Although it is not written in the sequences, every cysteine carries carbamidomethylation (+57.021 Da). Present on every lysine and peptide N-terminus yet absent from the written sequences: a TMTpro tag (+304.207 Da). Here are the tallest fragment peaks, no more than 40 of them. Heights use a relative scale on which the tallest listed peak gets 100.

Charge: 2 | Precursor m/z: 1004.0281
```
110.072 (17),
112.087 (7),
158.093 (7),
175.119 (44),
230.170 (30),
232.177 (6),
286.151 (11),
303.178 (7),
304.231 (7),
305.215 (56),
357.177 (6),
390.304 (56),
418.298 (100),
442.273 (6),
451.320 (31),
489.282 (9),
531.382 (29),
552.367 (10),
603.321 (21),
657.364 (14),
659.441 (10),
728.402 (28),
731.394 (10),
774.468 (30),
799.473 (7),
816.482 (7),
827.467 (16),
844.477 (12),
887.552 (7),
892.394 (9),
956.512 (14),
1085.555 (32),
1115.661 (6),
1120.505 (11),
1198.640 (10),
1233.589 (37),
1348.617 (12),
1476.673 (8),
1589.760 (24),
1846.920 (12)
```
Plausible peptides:
1. IIQDIDLCENSVQR (high, 99%)
Molecular formula: C78[13C]7H144N22[15N]2O29S | Calculated monoisotopic mass: 2006.0427 Da | Mass error: -0.5 ppm | Matched intensity: 65% | Bonds covered: 10 of 13 | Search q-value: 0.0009 | Source protein: Tumor necrosis factor receptor superfamily member 11B (TNFRSF11B, O00300) | Observed mass: 2006.042 Da | Stretches of unproven order: D6-L7, C8-E9, S11-V12
Marked peaks: 112.087 (imm. R-NH3), 158.093 (y1-NH3), 175.119 (y1), 286.151 (y2-NH3), 303.178 (y2), 305.215 (whole tag), 357.177 (IQD internal), 390.304 (a1), 418.298 (b1), 489.282 (y4), 531.382 (b2), 603.321 (y5), 659.441 (b3), 774.468 (b4), 887.552 (b5), 892.394 (y7), 1115.661 (b7), 1120.505 (y9), 1233.589 (y10), 1348.617 (y11), 1476.673 (y12), 1589.760 (y13)

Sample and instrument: Species: Homo sapiens. Recorded for this sample: strain: HepaRG. The peptides come from proteins digested with trypsin.